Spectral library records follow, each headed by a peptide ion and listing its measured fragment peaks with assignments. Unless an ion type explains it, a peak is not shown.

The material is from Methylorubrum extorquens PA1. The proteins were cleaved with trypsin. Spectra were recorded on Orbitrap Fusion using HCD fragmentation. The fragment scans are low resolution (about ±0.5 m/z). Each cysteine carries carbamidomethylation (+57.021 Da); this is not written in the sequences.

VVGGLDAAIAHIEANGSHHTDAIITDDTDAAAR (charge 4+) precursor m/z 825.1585
171.17 = 10000 [a2] | 199.26 = 3824 [b2] | 604.44 = 1039 [y6] | 816.37 = 4888 [y8-H2O] | 834.42 = 2047 [y8] | 835.29 = 834 [y8 M+1] |
920.17 = 3355 [y27+++] | 1028.24 = 4800 [y31-H2O+++ or y31-NH3+++] | 1048.58 = 2314 [y10] | 1067.16 = 2846 [y32+++] | 1069.31 = 756 [b22++] | 1091.17 = 817 [y21++] |
1147.58 = 652 [y22++] | 1216.49 = 2402 [y23++] | 1251.73 = 3123 [y24++] | 1308.21 = 745 [y25++] | 1343.95 = 1247 [y26++]
Chance of being right: 99%

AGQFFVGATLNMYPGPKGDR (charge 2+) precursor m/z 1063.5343
129.17 = 1123 [b2] | 175.06 = 1453 [y1] | 257.13 = 3358 [b3] | 404.27 = 2507 [b4] | 533.11 = 751 [b5-H2O] | 534.26 = 1912 [b5-NH3] |
551.29 = 1298 [b5] | 572.55 = 1139 [y5] | 622.34 = 1158 [a6] | 629.55 = 1474 [y6] | 650.34 = 2193 [b6] | 651.23 = 1120 [b6 M+1] |
679.37 = 866 [a7] | 708.36 = 1914 [y7-H2O] | 709.46 = 944 [y7-H2O M+1] | 710.42 = 992 [y13++] | 726.58 = 10000 [y7] | 727.53 = 4668 [y7 M+1] |
739.09 = 2016 [y14++] | 778.54 = 726 [b8] | 879.64 = 729 [b9] | 889.66 = 3093 [y8] | 890.51 = 2056 [y8 M+1] | 935.49 = 1884 [y17++] |
1020.56 = 1013 [y9] | 1054.85 = 6094 [prec-H2O++] | 1134.61 = 1831 [y10] | 1402.72 = 823 [y13-NH3] | 1419.76 = 1120 [y13] | 1476.89 = 2727 [y14] |
1575.83 = 2096 [y15] | 1576.82 = 991 [y15 M+1]
Chance of being right: 90%

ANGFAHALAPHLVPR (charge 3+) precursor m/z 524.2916
110.23 = 1133 [imm H] | 169.07 = 1530 [b2-NH3] | 186.12 = 3521 [b2] | 243.14 = 1799 [b3] | 272.13 = 1559 [y2] | 311.30 = 3493 [y5++] |
371.25 = 3823 [y3] | 444.19 = 2275 [b5-NH3] | 484.18 = 6102 [y4] | 485.27 = 1872 [y4 M+1] | 487.61 = 3048 [y9++] | 518.70 = 10000 [prec-H2O+++] |
555.69 = 3730 [y10++] | 591.52 = 3935 [y11++] | 621.54 = 3459 [y5] | 693.41 = 4306 [y13++] | 718.53 = 3043 [y6] | 789.52 = 4052 [y7] |
790.54 = 1358 [y7 M+1] | 853.44 = 1449 [b9] | 902.64 = 2041 [y8] | 973.72 = 2287 [y9]
Chance of being right: 99%

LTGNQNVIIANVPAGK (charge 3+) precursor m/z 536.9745
204.19 = 884 [y2] | 368.26 = 486 [b4-H2O] | 372.16 = 10000 [y4] | 373.36 = 1120 [y4 M+1] | 385.48 = 809 [y8++] | 471.38 = 1009 [y5] |
496.41 = 1146 [b5-H2O] | 514.48 = 1086 [b5] | 585.36 = 2260 [y6] | 628.42 = 2429 [b6] | 629.23 = 603 [b6 M+1] | 656.43 = 4919 [y7] |
657.51 = 476 [y7 M+1] | 709.50 = 1349 [b7-H2O] | 710.41 = 2056 [b7-NH3] | 711.38 = 578 [b7-NH3 M+1] | 727.47 = 3787 [b7] | 769.61 = 5298 [y8] |
770.61 = 1876 [y8 M+1] | 840.55 = 1680 [b8] | 882.66 = 1899 [y9]
Chance of being right: 99%